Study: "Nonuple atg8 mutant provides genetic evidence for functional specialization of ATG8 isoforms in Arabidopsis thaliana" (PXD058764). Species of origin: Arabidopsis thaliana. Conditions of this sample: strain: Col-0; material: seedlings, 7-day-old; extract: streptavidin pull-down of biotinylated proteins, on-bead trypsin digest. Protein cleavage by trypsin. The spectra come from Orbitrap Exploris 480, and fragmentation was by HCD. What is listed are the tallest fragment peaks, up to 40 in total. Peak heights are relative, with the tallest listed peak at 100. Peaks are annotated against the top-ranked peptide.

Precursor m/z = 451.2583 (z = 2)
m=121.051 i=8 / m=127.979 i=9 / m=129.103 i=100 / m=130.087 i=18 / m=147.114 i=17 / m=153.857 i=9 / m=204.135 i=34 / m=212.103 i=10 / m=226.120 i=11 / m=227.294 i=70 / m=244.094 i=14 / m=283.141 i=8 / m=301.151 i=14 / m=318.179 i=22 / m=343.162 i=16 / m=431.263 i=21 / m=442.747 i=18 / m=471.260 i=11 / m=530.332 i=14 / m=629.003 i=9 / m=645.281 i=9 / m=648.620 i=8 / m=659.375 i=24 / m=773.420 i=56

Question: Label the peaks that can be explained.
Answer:
y1 +K: 147.114
y2 +G: 204.135
y3 +N: 318.179
y4 +I: 431.263
y5 +V: 530.332
y6 +E: 659.375
y7 +N: 773.420
b4: 471.260
y1-H2O: 129.103
y1-NH3: 130.087
y3-NH3: 301.151
b2-NH3: 226.120
p-NH3^2: 442.747
internal NE: 244.094
internal NEV: 343.162

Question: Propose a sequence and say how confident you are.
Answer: KNEVINGK
Confidence: 99%

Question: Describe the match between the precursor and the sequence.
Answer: Calculation gives m/z 451.2587, hence an error of -0.9 ppm.

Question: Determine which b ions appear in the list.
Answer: b4.